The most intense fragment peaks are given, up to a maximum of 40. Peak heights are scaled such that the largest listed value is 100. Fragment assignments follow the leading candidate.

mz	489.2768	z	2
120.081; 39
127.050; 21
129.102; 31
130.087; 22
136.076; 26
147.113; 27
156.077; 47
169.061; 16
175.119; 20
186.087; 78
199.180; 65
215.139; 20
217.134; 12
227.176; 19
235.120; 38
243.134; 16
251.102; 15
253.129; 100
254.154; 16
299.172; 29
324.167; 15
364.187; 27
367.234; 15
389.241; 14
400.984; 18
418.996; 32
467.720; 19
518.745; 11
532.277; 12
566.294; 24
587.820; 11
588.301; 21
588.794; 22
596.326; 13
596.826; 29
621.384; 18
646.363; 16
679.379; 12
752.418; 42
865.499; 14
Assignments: 156.077 (y1); 169.061 (b2-NH3); 186.087 (b2); 235.120 (y2-H2O); 253.129 (y2); 299.172 (b3); 324.167 (y3); 566.294 (y5); 679.379 (y6)
Candidate: ANLLEIAPH (0.99)
Modified residues: none
Calculated mass: 976.5342 Da
Cleavages seen: 6 of 8
From protein: Glycerol-3-phosphate dehydrogenase, mitochondrial (GPD2, P43304)
Location: 145-153
Protein's organism: Homo sapiens
Observed mass: 976.539 Da
Peptide ends: one end was not made by the enzyme
Order taken from the database: A1-N2, E5-I6

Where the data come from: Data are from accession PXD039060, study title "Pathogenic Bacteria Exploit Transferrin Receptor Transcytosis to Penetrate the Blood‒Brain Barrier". The material is from Homo sapiens. Conditions of this sample: strain: HBMEC (human brain microvascular endothelial cells). Proteins were digested with trypsin. MS instrument: Q Exactive HF | fragmentation: HCD.